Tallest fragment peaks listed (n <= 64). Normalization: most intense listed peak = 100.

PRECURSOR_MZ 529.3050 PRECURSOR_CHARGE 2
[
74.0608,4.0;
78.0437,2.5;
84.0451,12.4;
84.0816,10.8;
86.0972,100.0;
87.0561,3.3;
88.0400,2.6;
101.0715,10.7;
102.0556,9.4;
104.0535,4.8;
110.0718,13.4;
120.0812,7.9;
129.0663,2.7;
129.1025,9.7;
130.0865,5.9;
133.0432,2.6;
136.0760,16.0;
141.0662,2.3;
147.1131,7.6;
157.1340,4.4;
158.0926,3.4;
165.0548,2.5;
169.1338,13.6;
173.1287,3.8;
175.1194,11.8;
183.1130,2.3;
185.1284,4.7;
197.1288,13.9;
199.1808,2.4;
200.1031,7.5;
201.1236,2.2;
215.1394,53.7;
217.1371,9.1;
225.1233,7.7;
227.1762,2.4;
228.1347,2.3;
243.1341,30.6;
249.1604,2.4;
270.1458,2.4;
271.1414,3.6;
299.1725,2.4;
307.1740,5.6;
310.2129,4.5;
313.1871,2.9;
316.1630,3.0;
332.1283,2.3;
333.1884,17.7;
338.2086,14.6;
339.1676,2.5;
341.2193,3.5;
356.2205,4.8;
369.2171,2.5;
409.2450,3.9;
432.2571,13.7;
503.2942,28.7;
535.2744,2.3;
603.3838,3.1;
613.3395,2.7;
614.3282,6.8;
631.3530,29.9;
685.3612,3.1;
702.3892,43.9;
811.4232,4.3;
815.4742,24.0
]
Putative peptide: ELLAQAVGTR
Chance of being right: 99%
Mods: none; Theoretical neutral mass: 1056.5928 Da; Precursor error: +2.5 ppm; Explained intensity: 74%; Bonds covered: 7 of 9; Measured neutral mass: 1056.595 Da
Assigned peaks:
86.0972 → imm. L/I
215.1394 → a2
702.3892 → y7
243.1341 → b2
631.3530 → y6
503.2942 → y5
815.4742 → y8
333.1884 → y3
338.2086 → b3-H2O
432.2571 → y4
84.0451 → imm. E-H2O
175.1194 → y1
101.0715 → imm. Q
102.0556 → a1
225.1233 → b2-H2O
200.1031 → AQ internal
614.3282 → y6-NH3
307.1740 → y6-H2O 2+
356.2205 → b3
185.1284 → LA internal
157.1340 → LA-CO internal
74.0608 → imm. T
409.2450 → b4-H2O
271.1414 → AQA internal
158.0926 → y1-NH3
685.3612 → y7-NH3
316.1630 → y3-NH3
313.1871 → LAQ internal
613.3395 → y6-H2O
299.1725 → QAV internal
227.1762 → LL internal
199.1808 → LL-CO internal
228.1347 → AVG internal

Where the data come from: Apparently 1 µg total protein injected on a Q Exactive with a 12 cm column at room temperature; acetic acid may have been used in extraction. Protease for the digest: trypsin. The spectra were recorded with HCD fragmentation.